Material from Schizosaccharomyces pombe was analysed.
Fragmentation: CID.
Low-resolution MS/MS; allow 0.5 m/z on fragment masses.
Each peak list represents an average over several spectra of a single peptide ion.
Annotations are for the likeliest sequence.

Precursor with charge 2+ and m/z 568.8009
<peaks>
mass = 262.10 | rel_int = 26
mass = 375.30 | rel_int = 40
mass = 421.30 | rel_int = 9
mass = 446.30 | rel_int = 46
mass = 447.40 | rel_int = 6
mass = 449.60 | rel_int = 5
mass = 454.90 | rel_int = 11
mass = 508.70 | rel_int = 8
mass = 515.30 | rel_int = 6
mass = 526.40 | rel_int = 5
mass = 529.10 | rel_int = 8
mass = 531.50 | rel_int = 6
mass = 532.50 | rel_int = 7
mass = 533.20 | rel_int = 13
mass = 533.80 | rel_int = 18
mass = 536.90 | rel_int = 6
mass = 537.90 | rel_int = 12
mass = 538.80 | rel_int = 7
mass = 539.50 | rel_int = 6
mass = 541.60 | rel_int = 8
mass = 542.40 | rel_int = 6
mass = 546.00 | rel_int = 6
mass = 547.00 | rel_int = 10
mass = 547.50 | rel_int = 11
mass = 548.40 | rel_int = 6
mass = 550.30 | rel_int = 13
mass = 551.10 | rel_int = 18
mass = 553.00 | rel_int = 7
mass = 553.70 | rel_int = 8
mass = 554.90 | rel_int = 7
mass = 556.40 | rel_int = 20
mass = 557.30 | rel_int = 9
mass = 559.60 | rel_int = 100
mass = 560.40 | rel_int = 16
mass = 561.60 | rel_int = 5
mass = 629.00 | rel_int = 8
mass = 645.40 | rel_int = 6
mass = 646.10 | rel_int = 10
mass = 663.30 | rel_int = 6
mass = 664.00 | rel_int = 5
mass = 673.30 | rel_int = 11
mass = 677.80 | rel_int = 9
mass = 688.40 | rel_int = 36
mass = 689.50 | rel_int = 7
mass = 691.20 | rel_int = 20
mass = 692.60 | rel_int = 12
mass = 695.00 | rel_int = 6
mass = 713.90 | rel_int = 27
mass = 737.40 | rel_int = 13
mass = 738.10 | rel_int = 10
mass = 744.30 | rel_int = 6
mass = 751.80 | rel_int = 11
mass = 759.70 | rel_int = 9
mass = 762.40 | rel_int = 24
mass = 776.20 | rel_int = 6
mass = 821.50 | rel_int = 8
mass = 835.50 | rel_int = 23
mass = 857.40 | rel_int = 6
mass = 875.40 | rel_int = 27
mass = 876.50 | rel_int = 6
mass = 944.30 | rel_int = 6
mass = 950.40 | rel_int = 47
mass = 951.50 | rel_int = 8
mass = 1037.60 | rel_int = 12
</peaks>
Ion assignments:
262.10 y2 +SR
375.30 y3 +L
446.30 y4 +A
688.40 y6 +EL
835.50 y7 +F
950.40 y8 +D
1037.60 y9 +S
762.40 b7
875.40 b8 +L
673.30 b6-18
744.30 b7-18
857.40 b8-18
421.30 a4
550.30 a5
559.60 prec-18^2+
447.40 y4 M+1
689.50 y6 M+1
876.50 b8 M+1
951.50 y8 M+1
Top candidate: VSDFELALSR - confident, 99%
Modified residues: none
Monoisotopic mass: 1135.5873 Da
Protein: Probable nucleolar pre-ribosomal-associated protein 2 (urb2, Q09804)
Location: 1009-1018
Order not shown by the fragments: E5-L6, S9-R10